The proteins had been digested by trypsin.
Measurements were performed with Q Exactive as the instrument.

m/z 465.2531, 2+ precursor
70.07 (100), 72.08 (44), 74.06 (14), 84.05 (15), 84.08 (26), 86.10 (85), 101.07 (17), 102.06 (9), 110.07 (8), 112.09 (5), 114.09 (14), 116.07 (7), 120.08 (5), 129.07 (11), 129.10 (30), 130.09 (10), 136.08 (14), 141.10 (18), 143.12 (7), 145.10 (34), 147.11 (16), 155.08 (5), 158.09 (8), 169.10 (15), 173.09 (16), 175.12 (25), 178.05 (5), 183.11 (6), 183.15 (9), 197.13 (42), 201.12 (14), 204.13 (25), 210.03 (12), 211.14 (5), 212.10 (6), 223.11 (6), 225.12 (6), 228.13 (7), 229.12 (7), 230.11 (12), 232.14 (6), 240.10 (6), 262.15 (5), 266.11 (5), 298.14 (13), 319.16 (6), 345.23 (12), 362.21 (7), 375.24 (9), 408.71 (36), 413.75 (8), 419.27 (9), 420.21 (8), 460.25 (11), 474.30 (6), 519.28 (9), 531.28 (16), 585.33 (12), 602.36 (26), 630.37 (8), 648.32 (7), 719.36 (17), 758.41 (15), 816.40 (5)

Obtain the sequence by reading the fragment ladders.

Charge 2+ and m/z 465.2531 put the neutral mass of the precursor at 928.492 Da.

y series (read from the C-terminus; start 19.018, water plus a proton):
y1 147.11: +128.09 = K
y2 204.13: +57.02 = G
y3 319.16: +115.03 = D
y4 420.21: +101.05 = T
y5 519.28: +99.07 = V
y6 648.32: +129.04 = E
y7 719.36: +71.04 = A
y8 816.40: +97.04 = P
Interval from the last y ion to the full peptide (MH+): 113.10 = L/I

The matched peptide reads IPAEVTDGK and has a calculated mass of 928.487 Da. Telling L from I takes more than these masses.

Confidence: high, 99%
Marked peaks: 147.11: y1, 204.13: y2, 319.16: y3, 420.21: y4, 519.28: y5, 648.32: y6, 719.36: y7, 816.40: y8, 408.71: y8^2+, 211.14: b2, 129.10: y1-18, 130.09: y1-17, 183.15: a2, 298.14: int. PAE, 70.07: Imm-P, 72.08: Imm-V, 74.06: Imm-T, 84.05: Imm-E-18, 84.08: Imm-K-17, 86.10: Imm-L/I, 102.06: Imm-E
Likely interfering peptide: TAGAVADAVR/2 at m/z 465.75, with 173.09: b2, 175.12: y1, 230.11: b3, 345.23: y3, 460.25: y4, 758.41: y8